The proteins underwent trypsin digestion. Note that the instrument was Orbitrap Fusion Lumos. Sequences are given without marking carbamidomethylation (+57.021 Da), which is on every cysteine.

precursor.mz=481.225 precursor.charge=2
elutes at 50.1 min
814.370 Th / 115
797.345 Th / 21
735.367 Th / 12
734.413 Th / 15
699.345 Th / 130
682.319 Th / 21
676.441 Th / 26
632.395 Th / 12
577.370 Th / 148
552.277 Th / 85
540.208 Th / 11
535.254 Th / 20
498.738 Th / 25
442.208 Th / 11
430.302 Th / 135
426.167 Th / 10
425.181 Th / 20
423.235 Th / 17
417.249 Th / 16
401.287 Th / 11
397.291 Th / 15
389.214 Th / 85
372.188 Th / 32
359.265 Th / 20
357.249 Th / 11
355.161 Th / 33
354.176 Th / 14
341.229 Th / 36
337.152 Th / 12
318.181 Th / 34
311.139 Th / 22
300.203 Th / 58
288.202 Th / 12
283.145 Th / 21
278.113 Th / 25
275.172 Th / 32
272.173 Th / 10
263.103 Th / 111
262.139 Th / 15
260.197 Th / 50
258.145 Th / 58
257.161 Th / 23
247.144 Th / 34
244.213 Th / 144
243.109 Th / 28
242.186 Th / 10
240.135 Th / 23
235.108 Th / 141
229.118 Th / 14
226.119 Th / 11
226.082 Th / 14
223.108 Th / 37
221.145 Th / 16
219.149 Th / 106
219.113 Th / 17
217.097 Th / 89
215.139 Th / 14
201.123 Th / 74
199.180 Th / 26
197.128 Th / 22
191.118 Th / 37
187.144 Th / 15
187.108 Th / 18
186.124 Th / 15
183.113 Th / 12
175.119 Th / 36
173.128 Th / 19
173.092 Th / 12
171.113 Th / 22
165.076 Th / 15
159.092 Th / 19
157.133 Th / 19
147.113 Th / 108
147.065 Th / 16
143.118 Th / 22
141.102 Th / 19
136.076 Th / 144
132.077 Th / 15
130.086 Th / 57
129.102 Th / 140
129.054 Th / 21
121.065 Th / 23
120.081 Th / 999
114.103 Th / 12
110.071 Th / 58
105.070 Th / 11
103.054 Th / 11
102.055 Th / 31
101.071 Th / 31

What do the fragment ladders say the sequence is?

The neutral mass of the precursor (m/z 481.225, 2+) is 960.435 Da.

The y-ion series, read from the C-terminus, with a start of 19.018 (water plus a proton):
y1 147.113: +128.095 = K
y2 275.172: +128.059 = Q
y3 389.214: +114.042 = N
y4 552.277: +163.063 = Y
y5 699.345: +147.068 = F
y6 814.370: +115.025 = D
From the last y ion to the whole peptide (MH+): 147.07 = F

The match is FDFYNQK (calculated mass 960.434 Da).

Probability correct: 0.99
Labelled peaks: {"147.113": "y1", "275.172": "y2", "389.214": "y3", "552.277": "y4", "699.345": "y5", "814.370": "y6", "263.103": "b2", "129.102": "y1-H2O", "130.086": "y1-NH3", "257.161": "y2-H2O", "258.145": "y2-NH3", "372.188": "y3-NH3", "535.254": "y4-NH3", "682.319": "y5-NH3", "797.345": "y6-NH3", "235.108": "a2", "243.109": "int(NQ)", "278.113": "int(YN)", "283.145": "int(FY-CO)", "311.139": "int(FY)", "425.181": "int(FYN)", "426.167": "int(DFY)", "540.208": "int(DFYN)", "101.071": "Imm-Q", "120.081": "Imm-F", "136.076": "Imm-Y"}